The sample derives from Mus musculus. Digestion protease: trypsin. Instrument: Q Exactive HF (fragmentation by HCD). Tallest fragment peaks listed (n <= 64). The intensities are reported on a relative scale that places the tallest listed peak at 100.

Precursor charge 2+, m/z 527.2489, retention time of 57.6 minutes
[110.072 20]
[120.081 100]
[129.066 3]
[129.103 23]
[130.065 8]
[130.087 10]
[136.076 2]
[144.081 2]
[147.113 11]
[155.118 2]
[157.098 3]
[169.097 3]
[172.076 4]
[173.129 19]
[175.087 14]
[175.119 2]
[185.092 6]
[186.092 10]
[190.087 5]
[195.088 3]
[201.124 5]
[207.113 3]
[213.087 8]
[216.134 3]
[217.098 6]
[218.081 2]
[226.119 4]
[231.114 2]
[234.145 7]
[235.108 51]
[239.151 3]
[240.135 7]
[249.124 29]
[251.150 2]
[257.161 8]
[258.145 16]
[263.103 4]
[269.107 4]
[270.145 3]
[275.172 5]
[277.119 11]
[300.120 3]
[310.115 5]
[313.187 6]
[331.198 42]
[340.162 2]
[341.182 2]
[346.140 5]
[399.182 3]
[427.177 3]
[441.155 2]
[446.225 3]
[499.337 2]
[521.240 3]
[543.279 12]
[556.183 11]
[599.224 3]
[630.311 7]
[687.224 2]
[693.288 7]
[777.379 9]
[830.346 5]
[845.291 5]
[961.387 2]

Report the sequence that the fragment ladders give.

Precursor m/z 527.2489 at 2+ works out to 1052.483 Da neutral mass.

The y-ion series, read from the C-terminus, with a start of 19.018 (water plus a proton):
y1 147.113: +128.095 = K
y2 234.145: +87.032 = S
y3 331.198: +97.053 = P
y4 446.225: +115.027 = D
y5 543.279: +97.054 = P
y6 630.311: +87.032 = S
y7 777.379: +147.068 = F
Mass difference, last y ion to MH+: 276.11 = a gap that could be E + F

Sequence with mass gaps: [276.11]FSPDPSK.

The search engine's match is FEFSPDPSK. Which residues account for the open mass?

FE accounts for the 276.11 gap (calc. 276.111).
Its calculated mass is 1052.481 Da, and the precursor gives 1052.483.

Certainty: almost certain
Labelled peaks: [(120.08, "immonium F"), (235.11, "FS internal"), (331.20, "y3"), (249.12, "a2"), (129.10, "y1-18"), (543.28, "y5"), (147.11, "y1"), (277.12, "b2"), (130.09, "y1-17"), (777.38, "y7"), (213.09, "PD internal"), (234.15, "y2"), (630.31, "y6"), (313.19, "y3-18"), (217.10, "FS-18 internal"), (185.09, "SP internal"), (207.11, "FS-28 internal"), (216.13, "y2-18"), (446.23, "y4"), (157.10, "SP-28 internal"), (300.12, "SPD internal")]
Likely interfering peptide: DFTVSAMHGDMDQK/3 at m/z 527.90, with b2 263.10, y2 275.17, y4 521.24, y6 693.29, y7 830.35, y8 961.39